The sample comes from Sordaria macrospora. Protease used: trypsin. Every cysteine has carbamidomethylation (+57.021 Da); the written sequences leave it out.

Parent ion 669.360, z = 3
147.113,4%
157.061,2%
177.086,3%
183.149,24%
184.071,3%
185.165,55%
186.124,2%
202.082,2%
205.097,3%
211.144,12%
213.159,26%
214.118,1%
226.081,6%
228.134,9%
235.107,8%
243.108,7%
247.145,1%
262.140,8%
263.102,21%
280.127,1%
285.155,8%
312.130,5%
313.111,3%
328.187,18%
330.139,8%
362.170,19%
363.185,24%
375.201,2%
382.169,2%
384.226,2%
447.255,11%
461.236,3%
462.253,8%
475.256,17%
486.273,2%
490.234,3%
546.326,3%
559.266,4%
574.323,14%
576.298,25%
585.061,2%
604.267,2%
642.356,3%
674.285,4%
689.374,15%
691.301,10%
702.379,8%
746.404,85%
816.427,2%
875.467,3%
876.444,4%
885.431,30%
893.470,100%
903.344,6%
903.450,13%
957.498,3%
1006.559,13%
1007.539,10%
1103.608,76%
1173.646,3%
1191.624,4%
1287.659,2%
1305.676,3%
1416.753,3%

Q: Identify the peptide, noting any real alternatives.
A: LVDFVQNSPLFGLNVTDK
Match confidence: 99%

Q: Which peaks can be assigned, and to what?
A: y8 = 893.470; y7 = 746.404; y10 = 1103.608; a2 = 185.165; b8-H2O = 885.431; b2 = 213.159; y5 = 576.298; internal-PL-CO = 183.149; y3 = 363.185; internal-DF = 263.102; internal-VDF = 362.170; b3 = 328.187; b4 = 475.256; y6 = 689.374; b5 = 574.323; b8 = 903.450; y9 = 1006.559; internal-PL = 211.144; internal-VQ = 228.134; y4 = 462.253; b6 = 702.379; y2 = 262.140; internal-DF-CO = 235.107; internal-GLN = 285.155; internal-QNS = 330.139; internal-QN = 243.108; internal-QNS-H2O = 312.130; y1 = 147.113; y5-NH3 = 559.266; y8-NH3 = 876.444; a5 = 546.326; internal-VDFV = 461.236; y8-H2O = 875.467; internal-PLFGLN = 642.356; internal-FG = 205.097; internal-NS-H2O = 184.071; y12-NH3 = 1287.659; b7 = 816.427; internal-GLNV = 384.226; internal-NV-CO = 186.124; internal-NS = 202.082; internal-FVQ = 375.201; internal-FV = 247.145; internal-NV = 214.118

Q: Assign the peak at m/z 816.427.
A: m/z 816.427 is b7: the first 7 residues (LVDFVQN), charge 1+.

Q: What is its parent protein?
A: tRNA-binding domain-containing protein (SMACR_01042, A0A8S8ZTN3), residues 90 to 107.